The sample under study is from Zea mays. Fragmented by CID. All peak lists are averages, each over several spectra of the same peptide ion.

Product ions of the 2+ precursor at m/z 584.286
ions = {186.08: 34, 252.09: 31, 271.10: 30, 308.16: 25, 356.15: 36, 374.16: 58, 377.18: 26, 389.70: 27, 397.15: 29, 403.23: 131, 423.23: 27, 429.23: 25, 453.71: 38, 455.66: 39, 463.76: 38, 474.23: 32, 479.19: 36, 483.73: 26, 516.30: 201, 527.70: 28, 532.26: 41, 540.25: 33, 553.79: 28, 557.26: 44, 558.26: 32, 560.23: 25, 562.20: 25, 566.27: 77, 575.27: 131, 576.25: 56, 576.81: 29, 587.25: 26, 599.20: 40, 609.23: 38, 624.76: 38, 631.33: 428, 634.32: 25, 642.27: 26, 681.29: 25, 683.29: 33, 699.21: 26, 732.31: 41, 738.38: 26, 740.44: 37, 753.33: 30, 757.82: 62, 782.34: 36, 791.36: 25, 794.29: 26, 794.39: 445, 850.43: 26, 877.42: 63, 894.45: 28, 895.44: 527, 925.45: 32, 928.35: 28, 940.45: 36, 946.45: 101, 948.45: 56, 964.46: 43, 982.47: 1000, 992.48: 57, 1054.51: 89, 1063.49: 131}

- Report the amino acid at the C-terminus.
  Arginine (R).

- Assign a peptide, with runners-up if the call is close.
  NASTYDLVER
Assignment confidence: almost certain

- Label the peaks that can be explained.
  b2	186.08
b4-H2O	356.15
b4	374.16
y3	403.23
y4	516.30
precursor-H2O 2+	575.27
y5	631.33
y6	794.39
y7-H2O	877.42
y7	895.44
y8-H2O	964.46
y8	982.47

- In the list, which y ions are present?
  y3, y4, y5, y6, y7 and y8.

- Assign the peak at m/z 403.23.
  Peak at m/z 403.23, assigned y3: the last 3 residues (VER), charge 1+.

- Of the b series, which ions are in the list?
  b2 and b4.